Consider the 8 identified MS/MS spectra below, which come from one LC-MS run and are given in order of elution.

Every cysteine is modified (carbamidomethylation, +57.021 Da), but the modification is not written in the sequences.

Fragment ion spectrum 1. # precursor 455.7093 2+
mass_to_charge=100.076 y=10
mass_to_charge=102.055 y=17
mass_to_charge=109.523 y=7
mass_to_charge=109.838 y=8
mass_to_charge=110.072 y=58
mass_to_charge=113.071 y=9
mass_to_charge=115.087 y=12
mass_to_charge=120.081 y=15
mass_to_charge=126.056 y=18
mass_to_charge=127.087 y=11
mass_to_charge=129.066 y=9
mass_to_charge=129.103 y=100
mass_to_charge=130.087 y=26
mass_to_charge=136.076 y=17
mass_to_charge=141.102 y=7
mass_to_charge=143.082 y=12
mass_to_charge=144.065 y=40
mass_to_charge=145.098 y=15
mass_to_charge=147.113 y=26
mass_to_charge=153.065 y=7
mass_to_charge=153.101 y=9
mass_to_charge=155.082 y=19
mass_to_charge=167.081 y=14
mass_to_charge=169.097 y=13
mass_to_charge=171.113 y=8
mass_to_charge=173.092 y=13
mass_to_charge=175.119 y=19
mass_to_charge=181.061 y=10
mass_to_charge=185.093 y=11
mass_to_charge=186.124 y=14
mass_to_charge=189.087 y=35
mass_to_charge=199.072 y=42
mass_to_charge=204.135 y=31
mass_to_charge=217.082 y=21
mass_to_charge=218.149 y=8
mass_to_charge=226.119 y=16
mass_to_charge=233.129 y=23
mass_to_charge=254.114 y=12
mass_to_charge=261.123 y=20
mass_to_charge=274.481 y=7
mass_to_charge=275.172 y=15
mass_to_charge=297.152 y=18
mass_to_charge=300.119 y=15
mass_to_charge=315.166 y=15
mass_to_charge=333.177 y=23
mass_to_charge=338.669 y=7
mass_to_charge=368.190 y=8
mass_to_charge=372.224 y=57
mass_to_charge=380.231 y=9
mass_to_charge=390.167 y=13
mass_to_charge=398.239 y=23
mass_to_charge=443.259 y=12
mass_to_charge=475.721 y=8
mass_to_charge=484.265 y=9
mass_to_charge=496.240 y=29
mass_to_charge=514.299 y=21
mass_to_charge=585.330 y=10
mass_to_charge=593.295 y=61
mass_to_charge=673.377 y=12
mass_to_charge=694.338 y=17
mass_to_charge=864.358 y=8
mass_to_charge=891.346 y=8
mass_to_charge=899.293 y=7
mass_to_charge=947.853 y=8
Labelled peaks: y1 +K = 147.113 | y2 +G = 204.135 | y3 +E = 333.177 | y4 +Y = 496.240 | y5 +P = 593.295 | y5^2 = 297.152 | y6 +T = 694.338 | b2 +DT = 217.082 | y1-18 = 129.103 | y1-17 = 130.087 | y2-18 = 186.124 | y3-18 = 315.166 | y6-18^2 = 338.669 | b2-18 = 199.072 | b3-18 = 300.119 | a2 = 189.087 | int(PYE) = 390.167 | imm E = 102.055 | imm Y = 136.076
Putative IDs:
- DTTPYEGK, confident, 99%
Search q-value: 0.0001
Protein's organism: Bordetella bronchiseptica
Order not fixed by the main ion series: D1-T2
Likely also present: KPATPPSTAAAPGAK, charge 3, m/z 455.59; its peaks: y2 = 218.149 | y3 = 275.172 | y4 = 372.224 | b4 = 398.239 | y5 = 443.259 | y6 = 514.299

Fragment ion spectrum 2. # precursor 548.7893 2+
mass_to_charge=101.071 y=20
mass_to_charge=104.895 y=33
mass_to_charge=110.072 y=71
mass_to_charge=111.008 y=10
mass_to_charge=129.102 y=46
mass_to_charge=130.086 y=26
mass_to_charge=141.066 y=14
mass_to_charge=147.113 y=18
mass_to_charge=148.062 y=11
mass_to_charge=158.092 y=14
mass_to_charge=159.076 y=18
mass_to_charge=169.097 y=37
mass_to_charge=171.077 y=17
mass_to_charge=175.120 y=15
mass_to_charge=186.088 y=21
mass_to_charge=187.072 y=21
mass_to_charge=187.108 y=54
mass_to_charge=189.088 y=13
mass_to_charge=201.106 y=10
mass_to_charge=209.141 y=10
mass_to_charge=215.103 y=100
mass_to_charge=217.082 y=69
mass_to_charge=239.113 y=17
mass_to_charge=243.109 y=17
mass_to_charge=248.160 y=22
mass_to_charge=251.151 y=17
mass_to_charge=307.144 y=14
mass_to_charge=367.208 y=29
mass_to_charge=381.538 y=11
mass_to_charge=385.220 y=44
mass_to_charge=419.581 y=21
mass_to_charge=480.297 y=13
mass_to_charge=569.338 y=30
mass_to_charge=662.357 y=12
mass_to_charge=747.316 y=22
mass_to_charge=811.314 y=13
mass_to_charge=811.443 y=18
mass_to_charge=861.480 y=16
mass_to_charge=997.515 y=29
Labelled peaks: y1 +K = 147.113 | y2 +T = 248.160 | y3 +H = 385.220 | y5 +AL = 569.338 | y7 +NQ = 811.443 | y9 +DA = 997.515 | b2 +VD = 215.103 | y1-18 = 129.102 | y1-17 = 130.086 | y3-18 = 367.208 | y4-18 = 480.297 | a2 = 187.108 | int(AN-28) = 158.092 | int(DA-28) = 159.076 | int(AN) = 186.088 | int(DA) = 187.072 | int(HT) = 239.113 | int(NQ) = 243.109 | int(LH) = 251.151 | imm Q = 101.071 | imm H = 110.072
Putative IDs:
- VDANQALHTK, confident, 99%
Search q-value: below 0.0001
Protein's organism: Bordetella bronchiseptica
Order not fixed by the main ion series: N4-Q5, A6-L7

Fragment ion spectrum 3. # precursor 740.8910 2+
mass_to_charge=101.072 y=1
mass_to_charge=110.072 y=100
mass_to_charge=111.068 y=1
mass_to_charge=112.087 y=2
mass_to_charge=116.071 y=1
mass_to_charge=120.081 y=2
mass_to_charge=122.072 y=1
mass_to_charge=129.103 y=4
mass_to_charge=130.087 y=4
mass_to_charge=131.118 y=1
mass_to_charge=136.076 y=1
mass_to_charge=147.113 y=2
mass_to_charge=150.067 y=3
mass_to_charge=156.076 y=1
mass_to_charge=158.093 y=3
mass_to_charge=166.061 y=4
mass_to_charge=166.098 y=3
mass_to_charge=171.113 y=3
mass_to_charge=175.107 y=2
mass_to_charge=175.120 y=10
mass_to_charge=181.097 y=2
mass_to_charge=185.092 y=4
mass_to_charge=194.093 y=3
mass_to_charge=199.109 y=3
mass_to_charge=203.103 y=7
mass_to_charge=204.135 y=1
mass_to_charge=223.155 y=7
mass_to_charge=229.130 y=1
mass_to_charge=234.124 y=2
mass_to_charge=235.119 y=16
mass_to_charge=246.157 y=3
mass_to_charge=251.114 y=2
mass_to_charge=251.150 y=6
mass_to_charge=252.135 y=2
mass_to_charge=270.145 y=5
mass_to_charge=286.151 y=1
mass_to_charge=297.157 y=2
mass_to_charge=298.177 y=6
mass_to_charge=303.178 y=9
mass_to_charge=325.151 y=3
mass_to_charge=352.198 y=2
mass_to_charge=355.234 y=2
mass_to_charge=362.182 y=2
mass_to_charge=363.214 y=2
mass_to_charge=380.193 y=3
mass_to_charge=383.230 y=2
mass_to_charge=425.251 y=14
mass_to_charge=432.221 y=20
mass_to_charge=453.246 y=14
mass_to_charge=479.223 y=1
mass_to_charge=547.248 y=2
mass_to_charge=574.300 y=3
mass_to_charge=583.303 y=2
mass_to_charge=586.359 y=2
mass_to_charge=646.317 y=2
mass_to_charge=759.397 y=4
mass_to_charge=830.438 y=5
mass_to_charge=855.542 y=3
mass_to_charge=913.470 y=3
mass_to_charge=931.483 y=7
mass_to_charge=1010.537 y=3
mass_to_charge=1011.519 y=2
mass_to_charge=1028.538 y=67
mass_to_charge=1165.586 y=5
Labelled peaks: y1 +R = 175.120 | y2 +A = 246.157 | y3 +G = 303.178 | y4 +E = 432.221 | y5 +D = 547.248 | y6 +V = 646.317 | y7 +I = 759.397 | y8 +A = 830.438 | y9 +T = 931.483 | y10 +P = 1028.538 | y11^2 +H = 583.303 | b2 +TT = 203.103 | b4 +IH = 453.246 | y1-17 = 158.093 | y2-17 = 229.130 | y3-17 = 286.151 | y9-18 = 913.470 | y10-18 = 1010.537 | y10-17 = 1011.519 | y11-18^2 = 574.300 | b2-18 = 185.092 | b3-18 = 298.177 | a2 = 175.107 | a4 = 425.251 | int(PT-28) = 171.113 | int(PT-18) = 181.097 | int(PT) = 199.109 | int(IH-28) = 223.155 | int(HP) = 235.119 | int(IH) = 251.150 | int(PTA-18) = 252.135 | int(PTA) = 270.145 | int(TIH) = 352.198 | int(PTAI) = 383.230 | imm H = 110.072 | imm R-17 = 112.087
Putative IDs:
- TTIHPTAIVDEGAR, confident, 99%
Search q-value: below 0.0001
Protein's organism: Bordetella bronchiseptica
Order not fixed by the main ion series: none

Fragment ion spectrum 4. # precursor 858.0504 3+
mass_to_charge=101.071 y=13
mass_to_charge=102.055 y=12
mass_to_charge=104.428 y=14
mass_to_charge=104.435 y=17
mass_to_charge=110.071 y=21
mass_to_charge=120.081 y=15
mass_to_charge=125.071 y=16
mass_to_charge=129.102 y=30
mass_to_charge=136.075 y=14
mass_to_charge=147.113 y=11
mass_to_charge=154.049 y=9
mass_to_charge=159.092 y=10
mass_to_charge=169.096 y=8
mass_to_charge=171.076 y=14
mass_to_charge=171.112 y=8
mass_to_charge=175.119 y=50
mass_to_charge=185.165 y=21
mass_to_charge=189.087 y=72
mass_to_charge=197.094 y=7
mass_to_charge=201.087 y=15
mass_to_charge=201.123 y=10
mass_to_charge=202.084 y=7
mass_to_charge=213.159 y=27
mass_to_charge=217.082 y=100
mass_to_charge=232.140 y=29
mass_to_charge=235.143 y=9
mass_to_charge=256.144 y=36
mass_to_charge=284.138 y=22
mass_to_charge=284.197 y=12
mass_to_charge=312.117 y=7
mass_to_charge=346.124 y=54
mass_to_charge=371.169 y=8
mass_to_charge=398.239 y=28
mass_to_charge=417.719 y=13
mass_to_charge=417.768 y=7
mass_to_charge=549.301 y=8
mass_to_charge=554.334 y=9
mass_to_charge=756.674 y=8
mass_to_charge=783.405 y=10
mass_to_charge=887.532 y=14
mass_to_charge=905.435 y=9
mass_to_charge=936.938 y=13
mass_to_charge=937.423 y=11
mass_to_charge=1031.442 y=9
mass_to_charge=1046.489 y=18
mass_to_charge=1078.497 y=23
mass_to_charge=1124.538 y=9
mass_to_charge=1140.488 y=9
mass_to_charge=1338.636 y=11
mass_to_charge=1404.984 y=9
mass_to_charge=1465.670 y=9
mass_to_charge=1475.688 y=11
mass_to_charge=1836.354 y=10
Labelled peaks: y1 +K = 147.113 | y4 +PGP = 398.239 | y5 +R = 554.334 | y18^2 = 936.938 | y20^2 +PW = 1078.497 | b2 +SE = 217.082 | b3 +E = 346.124 | y1-18 = 129.102 | a2 = 189.087 | int(PWS) = 371.169 | imm E = 102.055 | imm H = 110.071 | imm F = 120.081 | imm W = 159.092
Putative IDs:
- SEEAPWSSGLEFEGGNM[+15.9949]GHRPGPK, probable, 90%
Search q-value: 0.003
Protein's organism: Bordetella bronchiseptica
Order not fixed by the main ion series: S1-E2, P5-W6, S7-H19, P21-P23

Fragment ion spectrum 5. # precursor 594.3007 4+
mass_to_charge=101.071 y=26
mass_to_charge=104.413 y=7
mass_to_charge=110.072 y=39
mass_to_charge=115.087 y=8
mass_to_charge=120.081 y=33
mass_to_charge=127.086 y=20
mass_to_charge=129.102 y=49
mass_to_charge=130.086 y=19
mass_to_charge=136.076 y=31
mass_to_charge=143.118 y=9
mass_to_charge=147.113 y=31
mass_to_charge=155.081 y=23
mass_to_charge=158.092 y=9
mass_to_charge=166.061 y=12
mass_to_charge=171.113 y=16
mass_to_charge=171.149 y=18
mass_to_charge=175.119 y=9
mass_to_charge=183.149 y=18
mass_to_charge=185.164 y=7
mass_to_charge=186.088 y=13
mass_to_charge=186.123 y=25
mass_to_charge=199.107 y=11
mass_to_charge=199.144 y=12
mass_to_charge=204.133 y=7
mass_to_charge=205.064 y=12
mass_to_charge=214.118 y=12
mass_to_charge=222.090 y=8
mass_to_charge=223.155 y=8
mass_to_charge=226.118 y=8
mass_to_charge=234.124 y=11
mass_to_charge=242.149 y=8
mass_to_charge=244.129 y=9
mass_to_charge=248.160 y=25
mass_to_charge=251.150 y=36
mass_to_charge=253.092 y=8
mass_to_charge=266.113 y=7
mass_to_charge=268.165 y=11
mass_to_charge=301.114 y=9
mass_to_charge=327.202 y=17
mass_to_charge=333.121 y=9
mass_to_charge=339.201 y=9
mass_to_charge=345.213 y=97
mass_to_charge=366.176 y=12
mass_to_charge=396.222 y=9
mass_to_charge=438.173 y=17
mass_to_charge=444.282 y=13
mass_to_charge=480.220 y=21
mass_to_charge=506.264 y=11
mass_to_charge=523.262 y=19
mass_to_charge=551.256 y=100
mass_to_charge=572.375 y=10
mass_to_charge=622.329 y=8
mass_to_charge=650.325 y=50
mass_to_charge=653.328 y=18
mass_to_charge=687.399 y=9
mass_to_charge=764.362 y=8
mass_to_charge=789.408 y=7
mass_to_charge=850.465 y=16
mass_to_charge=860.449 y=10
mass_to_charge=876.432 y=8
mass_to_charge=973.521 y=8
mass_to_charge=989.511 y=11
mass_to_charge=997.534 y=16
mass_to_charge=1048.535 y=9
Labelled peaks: y1 +K = 147.113 | y2 +T = 248.160 | y3 +P = 345.213 | y4 +V = 444.282 | y5 +K = 572.375 | y6 +D = 687.399 | y7 +Y = 850.465 | y8 +F = 997.534 | b2 +LH = 251.150 | b3 +D = 366.176 | b4 +N = 480.220 | b5 +A = 551.256 | b6 +V = 650.325 | y1-18 = 129.102 | y1-17 = 130.086 | y3-18 = 327.202 | a2 = 223.155 | a5 = 523.262 | a6 = 622.329 | int(GP-28) = 127.086 | int(AV-28) = 143.118 | int(GP) = 155.081 | int(NA-28) = 158.092 | int(AV) = 171.113 | int(NA) = 186.088 | int(PT) = 199.107 | int(M[+15.9949]G) = 205.064 | int(LQ) = 242.149 | int(DK) = 244.129 | int(HD) = 253.092 | int(GPL) = 268.165 | int(DNA) = 301.114 | int(M[+15.9949]GQ) = 333.121 | int(PLQ) = 339.201 | int(QGPL) = 396.222 | int(HDNA) = 438.173 | int(YDKV) = 506.264 | int(PLQFYD) = 764.362 | imm Q = 101.071 | imm H = 110.072 | imm F = 120.081 | imm Y = 136.076
Putative IDs:
- LHDNAVM[+15.9949]GQGPLQFYDKVPTK, confident, 99%
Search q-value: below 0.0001
Protein's organism: Bordetella bronchiseptica
Order not fixed by the main ion series: L1-H2, M7-Q13

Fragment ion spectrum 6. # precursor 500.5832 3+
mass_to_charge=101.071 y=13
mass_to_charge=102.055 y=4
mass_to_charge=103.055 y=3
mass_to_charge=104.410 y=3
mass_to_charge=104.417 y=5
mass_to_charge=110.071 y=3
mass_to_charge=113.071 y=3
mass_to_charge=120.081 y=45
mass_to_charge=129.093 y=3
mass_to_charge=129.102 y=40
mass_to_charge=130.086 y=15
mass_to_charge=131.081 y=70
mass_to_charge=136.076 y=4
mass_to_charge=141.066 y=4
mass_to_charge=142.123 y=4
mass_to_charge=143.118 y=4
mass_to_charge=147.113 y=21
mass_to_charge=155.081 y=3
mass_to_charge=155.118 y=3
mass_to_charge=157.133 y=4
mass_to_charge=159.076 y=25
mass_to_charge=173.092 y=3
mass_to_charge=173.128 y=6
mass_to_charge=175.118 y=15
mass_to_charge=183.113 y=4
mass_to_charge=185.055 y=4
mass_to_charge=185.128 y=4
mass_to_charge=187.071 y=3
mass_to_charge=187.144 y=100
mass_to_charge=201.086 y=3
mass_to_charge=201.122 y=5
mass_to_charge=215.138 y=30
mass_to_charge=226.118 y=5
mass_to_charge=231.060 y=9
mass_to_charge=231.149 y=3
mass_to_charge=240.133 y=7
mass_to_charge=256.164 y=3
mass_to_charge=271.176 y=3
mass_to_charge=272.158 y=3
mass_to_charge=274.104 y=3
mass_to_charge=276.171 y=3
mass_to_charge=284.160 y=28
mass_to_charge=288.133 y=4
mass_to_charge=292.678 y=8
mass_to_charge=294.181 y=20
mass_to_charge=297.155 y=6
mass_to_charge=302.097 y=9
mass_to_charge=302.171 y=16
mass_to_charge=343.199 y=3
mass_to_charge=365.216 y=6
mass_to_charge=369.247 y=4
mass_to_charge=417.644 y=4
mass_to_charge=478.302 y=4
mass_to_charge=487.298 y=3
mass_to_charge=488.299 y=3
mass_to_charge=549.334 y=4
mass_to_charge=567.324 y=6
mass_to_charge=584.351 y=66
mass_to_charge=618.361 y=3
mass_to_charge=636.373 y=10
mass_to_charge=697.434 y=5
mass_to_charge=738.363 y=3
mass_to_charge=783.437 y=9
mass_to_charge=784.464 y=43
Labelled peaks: y1 +K = 147.113 | y2 +F = 294.181 | y3 +A = 365.216 | y3^2 = 183.113 | y4 +L = 478.302 | y5 +A = 549.334 | y6 +S = 636.373 | y7 +F = 783.437 | b2 +SA = 159.076 | b3 +D = 274.104 | y1-18 = 129.102 | y1-17 = 130.086 | y2-18 = 276.171 | y6-18 = 618.361 | b2-18 = 141.066 | a2 = 131.081 | int(ALA) = 256.164 | int(SAL) = 272.158 | int(ADD) = 302.097 | int(SALA) = 343.199 | imm E = 102.055 | imm F = 120.081
Putative IDs:
- SADDAEKFSALAFK, confident, 99%
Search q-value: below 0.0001
Protein's organism: Bordetella bronchiseptica
Order not fixed by the main ion series: S1-A2, D4-K7
Likely also present: TLSLPGAALR, charge 2, m/z 499.80; its peaks: y1 = 175.118 | b2 = 215.138 | b3 = 302.171 | y5 = 487.298 | y6 = 584.351 | y7 = 697.434 | y8 = 784.464

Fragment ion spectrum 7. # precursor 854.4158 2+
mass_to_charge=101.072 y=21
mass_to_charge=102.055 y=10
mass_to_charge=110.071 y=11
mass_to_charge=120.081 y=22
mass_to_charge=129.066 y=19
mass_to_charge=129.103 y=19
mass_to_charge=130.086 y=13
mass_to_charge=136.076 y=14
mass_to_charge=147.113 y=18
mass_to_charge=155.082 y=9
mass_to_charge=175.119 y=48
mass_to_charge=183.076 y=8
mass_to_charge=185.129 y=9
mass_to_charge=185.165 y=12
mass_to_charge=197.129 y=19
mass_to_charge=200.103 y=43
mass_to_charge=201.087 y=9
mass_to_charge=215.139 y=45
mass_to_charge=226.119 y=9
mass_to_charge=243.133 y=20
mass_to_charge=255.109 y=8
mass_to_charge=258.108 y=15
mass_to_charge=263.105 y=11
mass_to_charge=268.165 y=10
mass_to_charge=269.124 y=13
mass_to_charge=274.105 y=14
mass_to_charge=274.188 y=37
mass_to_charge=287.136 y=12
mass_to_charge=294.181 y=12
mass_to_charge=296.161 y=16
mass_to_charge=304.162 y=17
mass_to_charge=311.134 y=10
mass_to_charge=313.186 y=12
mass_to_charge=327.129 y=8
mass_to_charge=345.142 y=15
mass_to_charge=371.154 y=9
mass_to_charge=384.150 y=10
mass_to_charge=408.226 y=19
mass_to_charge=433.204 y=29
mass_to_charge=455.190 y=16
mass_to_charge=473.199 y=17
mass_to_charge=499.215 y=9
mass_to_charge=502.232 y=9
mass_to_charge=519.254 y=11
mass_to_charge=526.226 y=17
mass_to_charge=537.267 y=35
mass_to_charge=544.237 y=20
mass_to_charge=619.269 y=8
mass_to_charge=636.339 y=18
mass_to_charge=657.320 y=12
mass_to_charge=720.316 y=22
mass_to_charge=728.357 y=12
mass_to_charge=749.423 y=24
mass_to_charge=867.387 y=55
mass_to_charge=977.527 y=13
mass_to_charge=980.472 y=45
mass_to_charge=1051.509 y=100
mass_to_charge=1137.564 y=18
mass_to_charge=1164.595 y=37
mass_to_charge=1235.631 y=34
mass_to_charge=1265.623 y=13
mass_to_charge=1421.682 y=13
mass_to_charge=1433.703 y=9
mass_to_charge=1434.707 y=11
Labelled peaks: y1 +R = 175.119 | y2 +E = 304.162 | y3 +E = 433.204 | y5 +AD = 619.269 | y6 +T = 720.316 | y7 +F = 867.387 | y8 +L = 980.472 | y9 +A = 1051.509 | y10 +I = 1164.595 | y11 +A = 1235.631 | y13 +GE = 1421.682 | b2 +AG = 129.066 | b3 +A = 200.103 | b4 +S = 287.136 | b6 +GE = 473.199 | b7 +A = 544.237 | b8 +I = 657.320 | b9 +A = 728.357 | b4-18 = 269.124 | b6-18 = 455.190 | b7-18 = 526.226 | a2 = 101.072 | int(EA-18) = 183.076 | int(AI) = 185.129 | int(EA) = 201.087 | int(GEA) = 258.108 | int(SGE) = 274.105 | int(ASGE) = 345.142 | imm E = 102.055 | imm F = 120.081
Putative IDs:
- AGASGEAIALFTADEER, confident, 99%
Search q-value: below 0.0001
Protein's organism: Bordetella bronchiseptica
Order not fixed by the main ion series: A1-G2, G5-E6, A13-D14

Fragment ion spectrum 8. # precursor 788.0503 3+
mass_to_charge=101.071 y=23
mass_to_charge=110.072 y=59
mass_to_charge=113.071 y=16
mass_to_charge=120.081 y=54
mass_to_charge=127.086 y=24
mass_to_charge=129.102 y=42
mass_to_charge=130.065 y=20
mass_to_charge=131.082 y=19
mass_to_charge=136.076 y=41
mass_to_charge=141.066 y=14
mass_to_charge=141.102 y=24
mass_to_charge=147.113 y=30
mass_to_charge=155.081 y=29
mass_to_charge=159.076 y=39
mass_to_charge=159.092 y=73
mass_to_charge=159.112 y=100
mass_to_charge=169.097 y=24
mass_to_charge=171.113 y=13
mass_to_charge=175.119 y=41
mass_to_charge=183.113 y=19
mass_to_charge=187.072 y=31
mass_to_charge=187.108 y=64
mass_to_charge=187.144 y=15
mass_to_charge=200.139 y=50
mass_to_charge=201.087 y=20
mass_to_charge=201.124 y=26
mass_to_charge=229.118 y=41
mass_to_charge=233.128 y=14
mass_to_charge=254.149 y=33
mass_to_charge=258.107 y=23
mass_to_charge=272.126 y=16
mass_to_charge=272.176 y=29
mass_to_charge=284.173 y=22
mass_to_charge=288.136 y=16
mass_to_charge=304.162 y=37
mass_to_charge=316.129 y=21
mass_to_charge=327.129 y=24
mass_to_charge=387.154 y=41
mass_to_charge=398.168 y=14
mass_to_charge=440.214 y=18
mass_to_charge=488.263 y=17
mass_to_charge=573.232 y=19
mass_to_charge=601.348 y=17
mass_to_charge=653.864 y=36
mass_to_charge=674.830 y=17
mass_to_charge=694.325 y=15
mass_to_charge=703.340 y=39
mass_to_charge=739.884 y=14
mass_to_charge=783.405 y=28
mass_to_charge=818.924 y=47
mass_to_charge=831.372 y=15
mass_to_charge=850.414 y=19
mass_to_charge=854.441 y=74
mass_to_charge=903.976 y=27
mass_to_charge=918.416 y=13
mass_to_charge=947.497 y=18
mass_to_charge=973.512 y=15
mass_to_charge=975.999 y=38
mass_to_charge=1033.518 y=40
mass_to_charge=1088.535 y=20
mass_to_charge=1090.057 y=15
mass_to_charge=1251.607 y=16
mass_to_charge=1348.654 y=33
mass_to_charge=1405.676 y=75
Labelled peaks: y1 +K = 147.113 | y2 +H = 284.173 | y4 +GF = 488.263 | y5 +L = 601.348 | y8 +DEK = 973.512 | y9 +D = 1088.535 | y10 +Y = 1251.607 | y11 +P = 1348.654 | y11^2 = 674.830 | y12 +G = 1405.676 | y12^2 = 703.340 | b2 +GT = 159.076 | y1-18 = 129.102 | b2-18 = 141.066 | b3-18 = 254.149 | b5-18 = 440.214 | a2 = 131.082 | int(DAA) = 258.107 | int(AAE) = 272.126 | int(DAAE) = 387.154 | imm H = 110.072 | imm F = 120.081 | imm Y = 136.076 | imm W = 159.092
Putative IDs:
- GTIDAAEWIGPYDDEKLGFHK, confident, 99%
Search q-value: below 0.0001
Protein's organism: Bordetella bronchiseptica
Order not fixed by the main ion series: G1-T2, I3-I9, D14-K16, G18-F19

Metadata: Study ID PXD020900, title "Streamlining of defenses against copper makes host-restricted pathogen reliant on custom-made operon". The analysed material came from Bordetella bronchiseptica. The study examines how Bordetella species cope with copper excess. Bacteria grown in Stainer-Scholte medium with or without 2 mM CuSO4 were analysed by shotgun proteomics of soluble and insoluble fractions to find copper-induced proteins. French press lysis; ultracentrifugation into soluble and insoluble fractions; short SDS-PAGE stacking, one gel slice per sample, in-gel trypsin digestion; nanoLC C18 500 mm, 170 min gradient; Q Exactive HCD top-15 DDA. Peptides were produced with trypsin as the protease. Data were collected on Q Exactive.